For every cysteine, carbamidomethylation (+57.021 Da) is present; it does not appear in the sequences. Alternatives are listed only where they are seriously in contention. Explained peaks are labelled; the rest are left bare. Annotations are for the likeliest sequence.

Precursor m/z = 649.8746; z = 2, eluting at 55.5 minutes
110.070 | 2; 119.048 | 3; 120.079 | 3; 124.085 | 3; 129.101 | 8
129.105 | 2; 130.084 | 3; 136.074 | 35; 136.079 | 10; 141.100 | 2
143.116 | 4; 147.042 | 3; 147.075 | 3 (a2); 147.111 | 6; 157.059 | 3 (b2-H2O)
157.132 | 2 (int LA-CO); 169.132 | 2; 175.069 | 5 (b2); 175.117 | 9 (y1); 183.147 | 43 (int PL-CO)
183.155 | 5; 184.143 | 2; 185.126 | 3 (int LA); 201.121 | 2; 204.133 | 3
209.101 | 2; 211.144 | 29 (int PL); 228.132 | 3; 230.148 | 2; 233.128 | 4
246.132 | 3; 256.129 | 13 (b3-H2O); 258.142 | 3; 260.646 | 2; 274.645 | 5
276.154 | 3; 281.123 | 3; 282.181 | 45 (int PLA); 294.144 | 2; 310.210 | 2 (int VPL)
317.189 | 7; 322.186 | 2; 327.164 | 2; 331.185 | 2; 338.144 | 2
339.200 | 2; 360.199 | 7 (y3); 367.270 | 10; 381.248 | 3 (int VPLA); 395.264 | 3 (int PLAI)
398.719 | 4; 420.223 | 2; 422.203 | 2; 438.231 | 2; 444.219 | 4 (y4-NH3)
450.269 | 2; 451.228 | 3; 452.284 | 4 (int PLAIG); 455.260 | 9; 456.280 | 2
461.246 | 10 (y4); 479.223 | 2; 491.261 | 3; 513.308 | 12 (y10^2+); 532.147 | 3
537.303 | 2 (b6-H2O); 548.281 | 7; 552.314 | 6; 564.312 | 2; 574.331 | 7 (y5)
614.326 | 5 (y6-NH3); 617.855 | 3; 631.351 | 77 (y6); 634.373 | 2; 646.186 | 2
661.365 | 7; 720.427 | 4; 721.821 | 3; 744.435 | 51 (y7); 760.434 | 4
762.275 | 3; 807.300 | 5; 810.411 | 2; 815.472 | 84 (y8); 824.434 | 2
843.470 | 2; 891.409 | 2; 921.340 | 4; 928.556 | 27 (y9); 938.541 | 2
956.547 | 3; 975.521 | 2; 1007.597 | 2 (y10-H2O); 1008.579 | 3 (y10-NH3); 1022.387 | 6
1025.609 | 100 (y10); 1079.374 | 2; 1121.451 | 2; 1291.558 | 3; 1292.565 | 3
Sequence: SSVPLAIGLTGQR [near certain, 99%]
Mods: none | Error: -0.6 ppm | Share of listed intensity explained: 67% | Cleavages seen: 10 of 12 | Protein: RNA-binding protein 39 (RBM39, Q14498) | Residues: 205-217 | Taxon: Homo sapiens

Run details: The origin of the sample is Homo sapiens. Recorded for this sample: clinical group: histologically normal; time: adult; material: B cells; extract: SDS-PAGE gel protein fractionation; method: gel fractionation, LTQ Orbitrap Elite; fraction: 16. For these spectra the fragmentation method was HCD.